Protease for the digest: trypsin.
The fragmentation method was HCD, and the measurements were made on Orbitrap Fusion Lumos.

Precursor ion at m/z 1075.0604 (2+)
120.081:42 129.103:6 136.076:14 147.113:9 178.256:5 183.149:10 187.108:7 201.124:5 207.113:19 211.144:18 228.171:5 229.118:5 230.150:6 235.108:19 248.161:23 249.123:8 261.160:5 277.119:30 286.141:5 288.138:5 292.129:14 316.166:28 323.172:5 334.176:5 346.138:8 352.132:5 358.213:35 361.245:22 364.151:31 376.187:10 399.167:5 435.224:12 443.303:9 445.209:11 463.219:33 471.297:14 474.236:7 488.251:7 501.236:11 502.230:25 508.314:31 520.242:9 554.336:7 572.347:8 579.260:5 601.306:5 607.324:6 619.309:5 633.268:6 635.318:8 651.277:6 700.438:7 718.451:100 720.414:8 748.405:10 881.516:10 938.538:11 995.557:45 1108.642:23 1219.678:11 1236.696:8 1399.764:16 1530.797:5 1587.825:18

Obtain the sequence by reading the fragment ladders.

Precursor at m/z 1075.0604 and 2+, hence neutral mass 2148.106 Da.

The y ions, taken from the C-terminus, build up from water plus a proton (19.018):
y1 147.113: +128.095 = K
y2 248.161: +101.048 = T
y3 361.245: +113.084 = L/I
y4 508.314: +147.069 = F
y6 718.451: +210.137 = maybe L/I + P; order not shown
y7 881.516: +163.065 = Y
y8 938.538: +57.022 = G
y9 995.557: +57.019 = G
y10 1108.642: +113.085 = L/I
y11 1236.696: +128.054 = Q
y12 1399.764: +163.068 = Y
y13 1530.797: +131.033 = M
y14 1587.825: +57.028 = G
Gap from the last y ion to MH+: 561.29 = a gap, left open

Start at 1.007 (a proton) and follow the b series from the N-terminus:
b2 187.108: +186.101 = maybe S + V; order not shown
b3 334.176: +147.068 = F
b4 463.219: +129.043 = E
b? 619.309: +156.090 = maybe R, or G + V; order not shown

From b 463.219, y 1587.825 and the neutral mass: 99.08 = V

Together the steps give [186.101 Da]FEVGMYQLGGY[210.137 Da]FLTK, with each open stretch written as its mass. Read L as L or I.

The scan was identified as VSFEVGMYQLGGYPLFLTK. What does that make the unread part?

VS accounts for the 186.101 gap (calc. 186.100).
PL accounts for the 210.137 gap (calc. 210.137).
The whole peptide comes to 2148.097 Da, against 2148.106 measured.

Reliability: confident
Peak assignments:
| m/z | ion |
|---|---|
| 147.113 | y(1) |
| 248.161 | y(2) |
| 361.245 | y(3) |
| 508.314 | y(4) |
| 718.451 | y(6) |
| 881.516 | y(7) |
| 938.538 | y(8) |
| 995.557 | y(9) |
| 1108.642 | y(10) |
| 1236.696 | y(11) |
| 1399.764 | y(12) |
| 1530.797 | y(13) |
| 1587.825 | y(14) |
| 187.108 | b(2) |
| 334.176 | b(3) |
| 463.219 | b(4) |
| 619.309 | b(6) |
| 129.103 | y(1)-H2O |
| 230.150 | y(2)-H2O |
| 700.438 | y(6)-H2O |
| 1219.678 | y(11)-NH3 |
| 316.166 | b(3)-H2O |
| 445.209 | b(4)-H2O |
| 435.224 | a(4) |
| 183.149 | int PL-CO |
| 201.124 | int EV-CO |
| 207.113 | int SF-CO |
| 211.144 | int PL |
| 229.118 | int EV |
| 235.108 | int SF |
| 249.123 | int FE-CO |
| 261.160 | int LF |
| 277.119 | int FE |
| 286.141 | int EVG |
| 288.138 | int VGM |
| 292.129 | int YQ |
| 346.138 | int SFE-H2O |
| 352.132 | int GMY |
| 358.213 | int PLF |
| 364.151 | int SFE |
| 376.187 | int FEV |
| 471.297 | int PLFL |
| 572.347 | int PLFLT |
| 120.081 | imm. F |
| 136.076 | imm. Y |